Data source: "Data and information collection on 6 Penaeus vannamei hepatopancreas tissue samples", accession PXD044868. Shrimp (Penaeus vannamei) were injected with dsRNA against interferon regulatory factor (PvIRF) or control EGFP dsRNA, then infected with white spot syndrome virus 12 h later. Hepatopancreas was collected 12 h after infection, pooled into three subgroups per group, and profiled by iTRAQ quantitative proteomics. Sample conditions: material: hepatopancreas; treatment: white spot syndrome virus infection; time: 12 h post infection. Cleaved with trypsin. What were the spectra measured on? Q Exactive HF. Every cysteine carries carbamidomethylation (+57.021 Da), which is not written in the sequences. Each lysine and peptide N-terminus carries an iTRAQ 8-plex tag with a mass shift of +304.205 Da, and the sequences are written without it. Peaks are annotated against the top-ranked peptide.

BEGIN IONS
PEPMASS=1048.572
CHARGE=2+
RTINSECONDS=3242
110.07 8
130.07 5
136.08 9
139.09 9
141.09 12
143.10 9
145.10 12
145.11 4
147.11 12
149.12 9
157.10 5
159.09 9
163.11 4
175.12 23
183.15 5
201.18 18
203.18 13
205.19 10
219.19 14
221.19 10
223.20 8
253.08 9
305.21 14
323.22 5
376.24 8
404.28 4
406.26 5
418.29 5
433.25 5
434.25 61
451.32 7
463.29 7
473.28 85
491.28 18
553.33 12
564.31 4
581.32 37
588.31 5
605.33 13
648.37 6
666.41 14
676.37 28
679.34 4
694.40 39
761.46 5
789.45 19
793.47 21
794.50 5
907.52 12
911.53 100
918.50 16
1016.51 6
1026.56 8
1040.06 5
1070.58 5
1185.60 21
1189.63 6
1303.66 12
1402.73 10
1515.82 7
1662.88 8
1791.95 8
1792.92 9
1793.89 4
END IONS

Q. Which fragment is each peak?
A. 175.12 y(1) +R | 473.28 y(5) | 588.31 y(6) +D | 911.53 y(9) +PIL | 1026.56 y(10) +D | 1189.63 y(11) +Y | 1303.66 y(12) +N | 1402.73 y(13) +V | 1515.82 y(14) +L | 1662.88 y(15) +F | 434.25 b(1) +E | 581.32 b(2) +F | 694.40 b(3) +L | 793.47 b(4) +V | 907.52 b(5) +N | 1070.58 b(6) +Y | 1185.60 b(7) +D | 406.26 a(1) | 553.33 a(2) | 666.41 a(3) | 1040.06 p-NH3 2+ | 136.08 imm Y

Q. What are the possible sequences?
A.
- EFLVNYDPILDGAAVR, probability 0.99

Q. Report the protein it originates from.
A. Putative arylsulfatase B (C7M84_019351, A0A3R7LZ14), residues 373 to 388 (other genes whose proteins hold it: 1).

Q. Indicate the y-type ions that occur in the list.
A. y1, y5, y6, y9, y10, y11, y12, y13, y14 and y15.

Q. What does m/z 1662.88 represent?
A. That's y(15) at m/z 1662.88, in other words the last 15 residues (FLVNYDPILDGAAVR), charge 1+.

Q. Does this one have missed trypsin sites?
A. No.